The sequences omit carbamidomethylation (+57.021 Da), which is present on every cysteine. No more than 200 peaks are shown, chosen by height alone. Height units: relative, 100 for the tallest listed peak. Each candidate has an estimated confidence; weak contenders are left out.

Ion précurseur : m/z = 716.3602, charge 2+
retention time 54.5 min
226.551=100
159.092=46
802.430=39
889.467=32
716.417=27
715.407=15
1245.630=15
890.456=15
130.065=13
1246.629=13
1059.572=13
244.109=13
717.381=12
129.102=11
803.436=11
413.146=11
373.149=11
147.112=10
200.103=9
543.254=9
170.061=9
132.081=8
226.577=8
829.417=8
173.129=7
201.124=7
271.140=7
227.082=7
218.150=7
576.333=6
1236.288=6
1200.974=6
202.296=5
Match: WGEGLSPESSALAK (very strong)
Mods: none | Elemental formula: C63H98N16O22 | Calculated monoisotopic mass: 1430.7042 Da | Precursor error: +1.2 ppm | Share of listed intensity explained: 47% | Bonds covered: 8 of 13 | Protein: Flavin reductase like domain-containing protein (FOMPIDRAFT_38483, S8FTC5)
Peaks accounted for:
m/z 147.112: y1 +K
m/z 218.150: y2 +A
m/z 576.333: y6
m/z 802.430: y8 +PE
m/z 889.467: y9 +S
m/z 1059.572: y11 +GL
m/z 1245.630: y13 +GE
m/z 244.109: b2 +WG
m/z 373.149: b3 +E
m/z 543.254: b5 +GL
m/z 129.102: y1-H2O
m/z 201.124: y2-NH3
m/z 159.092: imm(W)
m/z 803.436: y8 isotope
m/z 1246.629: y13 isotope

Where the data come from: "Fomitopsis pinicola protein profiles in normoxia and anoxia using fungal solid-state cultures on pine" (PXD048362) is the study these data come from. Material from Fomitopsis pinicola was analysed. The protease here was trypsin. Note that the instrument was Orbitrap Exploris 480.